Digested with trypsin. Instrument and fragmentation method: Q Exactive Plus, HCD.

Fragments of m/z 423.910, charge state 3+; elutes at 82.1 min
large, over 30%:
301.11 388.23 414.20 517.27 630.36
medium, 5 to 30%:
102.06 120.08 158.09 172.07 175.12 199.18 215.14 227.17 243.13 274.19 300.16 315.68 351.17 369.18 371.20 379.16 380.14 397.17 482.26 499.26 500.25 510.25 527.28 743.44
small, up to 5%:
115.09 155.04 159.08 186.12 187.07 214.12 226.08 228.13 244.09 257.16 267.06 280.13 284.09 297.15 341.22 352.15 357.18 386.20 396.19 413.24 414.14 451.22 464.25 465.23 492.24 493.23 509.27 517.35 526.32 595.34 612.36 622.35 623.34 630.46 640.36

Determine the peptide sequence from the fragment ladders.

The precursor ion (m/z 423.910, charge 3+) has a neutral mass of 1268.708 Da.

In the y series, reading runs from the C-terminus and begins at water plus a proton (19.018):
y1 175.12: +156.10 = R
y2 274.19: +99.07 = V
y3 388.23: +114.04 = N
y4 517.27: +129.04 = E
y5 630.36: +113.09 = L/I
y6 743.44: +113.08 = L/I
What remains between the final y ion and the whole peptide (MH+)? 526.28 = a stretch of undetermined residues

b ladder from the N-terminus, baseline proton = 1.007:
b2 172.07: +171.06 = a gap that could be G + N
b3 301.11: +129.04 = E
b4 414.20: +113.09 = L/I
b5 527.28: +113.08 = L/I
b6 640.36: +113.08 = L/I

From these steps alone: [gap 171.06]ELLLLENVR. Any L could be I.

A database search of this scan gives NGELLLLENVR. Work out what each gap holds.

NG accounts for the 171.06 gap (calc. 171.064).
The peptide's calculated mass is 1268.709 Da.

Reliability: almost certain, 99%
Peak assignments:
517.27  y4
630.36  y5
388.23  y3
414.20  b4
301.11  b3
175.12  y1
172.07  b2
499.26  y4-18
743.44  y6
397.17  b4-17
527.28  b5
510.25  b5-17
102.06  E immonium
227.17  internal-LL
199.18  internal-LL-28
300.16  internal-GEL
274.19  y2
243.13  internal-EL
215.14  internal-EL-28
315.68  y5^2+
371.20  y3-17
158.09  y1-17
396.19  b4-18
257.16  y2-17
284.09  b3-17
623.34  b6-17
186.12  internal-NV-28
509.27  b5-18
357.18  internal-LEN
640.36  b6
244.09  internal-EN
187.07  internal-GE
226.08  internal-EN-18
155.04  b2-17
214.12  internal-NV
386.20  a4
159.08  internal-GE-28
413.24  internal-GELL
622.35  b6-18